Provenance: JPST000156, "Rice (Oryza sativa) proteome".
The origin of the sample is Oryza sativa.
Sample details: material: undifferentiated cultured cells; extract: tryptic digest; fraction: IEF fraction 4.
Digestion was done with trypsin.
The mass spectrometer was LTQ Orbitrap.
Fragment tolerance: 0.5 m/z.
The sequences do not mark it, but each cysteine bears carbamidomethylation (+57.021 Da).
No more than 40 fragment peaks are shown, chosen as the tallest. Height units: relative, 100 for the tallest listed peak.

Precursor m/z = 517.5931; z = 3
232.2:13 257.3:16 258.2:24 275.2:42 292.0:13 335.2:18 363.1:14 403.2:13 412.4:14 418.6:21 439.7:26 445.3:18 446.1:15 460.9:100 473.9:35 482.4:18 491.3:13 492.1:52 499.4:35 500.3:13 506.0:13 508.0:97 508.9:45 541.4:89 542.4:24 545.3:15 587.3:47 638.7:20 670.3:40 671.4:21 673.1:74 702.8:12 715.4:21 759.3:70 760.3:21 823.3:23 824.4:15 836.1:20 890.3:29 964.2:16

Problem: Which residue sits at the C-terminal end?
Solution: It is lysine (K).

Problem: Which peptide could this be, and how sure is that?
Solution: LAECAQYQAQLQK 0.99

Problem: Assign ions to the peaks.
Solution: 275.2 (y2 +QK) | 587.3 (y5 +AQL) | 715.4 (y6 +Q) | 439.7 (y7++ +Y) | 545.3 (b5) | 673.1 (b6 +Q) | 836.1 (b7 +Y) | 418.6 (b7++) | 964.2 (b8 +Q) | 638.7 (b11++ +AQL) | 702.8 (b12++ +Q) | 446.1 (a4) | 473.9 (b4 or b8-H2O++)

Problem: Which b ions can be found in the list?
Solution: b5, b6, b7, b8, b11 and b12.

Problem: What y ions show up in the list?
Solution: y2, y5, y6 and y7.

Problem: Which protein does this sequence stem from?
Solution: Os11g0615200 protein (Os11g0615200, A0A8J8XM54), residues 50 to 62 (not unique: other genes encoding it, 1).

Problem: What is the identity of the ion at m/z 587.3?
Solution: Peak at m/z 587.3, assigned y5: the last 5 residues (AQLQK), charge 1+.